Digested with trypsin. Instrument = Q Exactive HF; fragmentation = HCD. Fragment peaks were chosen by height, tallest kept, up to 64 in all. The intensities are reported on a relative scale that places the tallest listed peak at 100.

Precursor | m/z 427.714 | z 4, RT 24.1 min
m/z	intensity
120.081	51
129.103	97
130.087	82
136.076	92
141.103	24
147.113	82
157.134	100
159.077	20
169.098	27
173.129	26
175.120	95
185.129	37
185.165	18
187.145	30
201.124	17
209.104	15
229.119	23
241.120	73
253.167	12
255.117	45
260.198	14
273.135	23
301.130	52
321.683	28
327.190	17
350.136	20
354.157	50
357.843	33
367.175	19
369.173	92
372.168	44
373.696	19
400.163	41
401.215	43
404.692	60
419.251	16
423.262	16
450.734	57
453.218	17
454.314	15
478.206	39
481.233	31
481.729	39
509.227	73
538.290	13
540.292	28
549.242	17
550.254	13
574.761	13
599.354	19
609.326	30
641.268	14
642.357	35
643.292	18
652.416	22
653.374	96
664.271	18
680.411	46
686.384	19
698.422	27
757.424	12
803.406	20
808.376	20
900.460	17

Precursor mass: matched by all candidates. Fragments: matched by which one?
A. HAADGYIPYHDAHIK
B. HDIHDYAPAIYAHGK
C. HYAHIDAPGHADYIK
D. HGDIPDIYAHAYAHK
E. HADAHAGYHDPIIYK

Choice C (HYAHIDAPGHADYIK). How many b and y ions match? 3 for A, 1 for B, 21 for C, 1 for D and 4 for E.

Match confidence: 99%
Marked peaks: 129.103 = y1-H2O; 130.087 = y1-NH3; 136.076 = immonium Y; 141.103 = int. AP-CO; 147.113 = y1; 169.098 = int. AP; 201.124 = int. ID-CO; 209.104 = int. AH; 229.119 = int. ID; 255.117 = b4++; 260.198 = y2; 273.135 = a2; 301.130 = b2; 350.136 = int. ADY; 354.157 = b3-H2O; 367.175 = b10+++; 369.173 = b6++; 372.168 = b3; 373.696 = y6++; 404.692 = b7++; 423.262 = y3; 450.734 = y8++; 453.218 = b8++; 478.206 = int. PGHAD; 481.233 = a4; 481.729 = b9++; 509.227 = b4; 538.290 = y4; 550.254 = b10++; 609.326 = y5; 641.268 = int. PGHADY; 643.292 = b12++; 803.406 = y7; 808.376 = b7; 900.460 = y8